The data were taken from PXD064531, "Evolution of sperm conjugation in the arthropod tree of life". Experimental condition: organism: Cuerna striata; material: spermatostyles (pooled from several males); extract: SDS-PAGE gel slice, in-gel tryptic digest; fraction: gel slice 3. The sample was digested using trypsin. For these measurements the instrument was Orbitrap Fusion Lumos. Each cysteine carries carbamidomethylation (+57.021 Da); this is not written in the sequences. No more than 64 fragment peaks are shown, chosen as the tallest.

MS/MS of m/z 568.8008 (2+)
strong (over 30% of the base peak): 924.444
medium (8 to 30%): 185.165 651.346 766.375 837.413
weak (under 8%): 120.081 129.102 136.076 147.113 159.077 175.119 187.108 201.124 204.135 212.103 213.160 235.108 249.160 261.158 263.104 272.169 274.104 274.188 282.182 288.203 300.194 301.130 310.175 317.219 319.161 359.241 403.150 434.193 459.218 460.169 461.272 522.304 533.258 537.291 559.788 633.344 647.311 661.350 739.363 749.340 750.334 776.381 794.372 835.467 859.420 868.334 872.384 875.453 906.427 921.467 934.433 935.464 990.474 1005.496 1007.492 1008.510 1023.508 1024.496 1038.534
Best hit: LVSADEYALR
Reliability: near certain
Precursor error: -0.3 ppm
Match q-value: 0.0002
Observed mass: 1135.587 Da
Order taken from the database: none
Annotation: y_1 175.119, y_2 288.203, y_3 359.241, y_4 522.304, y_5 651.346, y_6 766.375, y_7 837.413, y_8 924.444, y_9 1023.508, b_2 213.160, b_3 300.194, y_8-H2O 906.427, y_9-H2O 1005.496, b_3-H2O 282.182, a_2 185.165, int SA 159.077, int VS 187.108, int YA 235.108, int SAD 274.104, imm(Y) 136.076